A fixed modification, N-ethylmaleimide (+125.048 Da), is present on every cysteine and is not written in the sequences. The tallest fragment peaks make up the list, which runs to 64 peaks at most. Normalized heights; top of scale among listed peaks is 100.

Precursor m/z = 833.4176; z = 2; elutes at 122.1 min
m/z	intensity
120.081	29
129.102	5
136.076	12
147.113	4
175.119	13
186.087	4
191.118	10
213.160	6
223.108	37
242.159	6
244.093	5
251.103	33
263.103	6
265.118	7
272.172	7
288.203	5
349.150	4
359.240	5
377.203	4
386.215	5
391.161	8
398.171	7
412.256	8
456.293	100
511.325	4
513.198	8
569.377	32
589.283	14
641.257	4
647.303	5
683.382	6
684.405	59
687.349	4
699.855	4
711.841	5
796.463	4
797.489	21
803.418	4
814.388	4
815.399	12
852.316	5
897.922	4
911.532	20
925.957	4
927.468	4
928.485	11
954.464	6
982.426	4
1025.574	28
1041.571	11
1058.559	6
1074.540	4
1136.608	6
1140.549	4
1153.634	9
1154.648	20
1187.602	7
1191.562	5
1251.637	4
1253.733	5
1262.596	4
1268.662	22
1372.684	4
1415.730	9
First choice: SYFDQNNIDLPALR
Assignment confidence: 99%
Chemical formula: C74H112N20O24 | Backbone bonds with an ion: 12 of 13 | Measured neutral mass: 1664.821 Da | Order not shown by the fragments: S1-Y2
Assigned peaks: y4 (456.293), y6 (684.405), a2 (223.108), b2 (251.103), y5 (569.377), imm F (120.081), y9 (1025.574), y11 (1268.662), y7 (797.489), y8 (911.532), y1 (175.119), imm Y (136.076), y10 (1153.634), y12 (1415.730), internal FDQ (391.161), b4 (513.198), b3 (398.171), y10-17 (1136.608), internal FD (263.103), y3 (359.240), y2 (288.203), b7-17 (852.316), internal DQ (244.093), b8 (982.426), y12-17^2 (699.855), y11-17 (1251.637), b5 (641.257)

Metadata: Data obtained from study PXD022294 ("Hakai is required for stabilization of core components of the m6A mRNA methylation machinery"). The sample was obtained from Drosophila melanogaster. The sample: strain: S2R+; material: cells; silac mix: Hakai knockdown (heavy) vs lacZ control knockdown (light), forward. Protease for the digest: trypsin. Precursors were fragmented using HCD; instrument: Q Exactive Plus.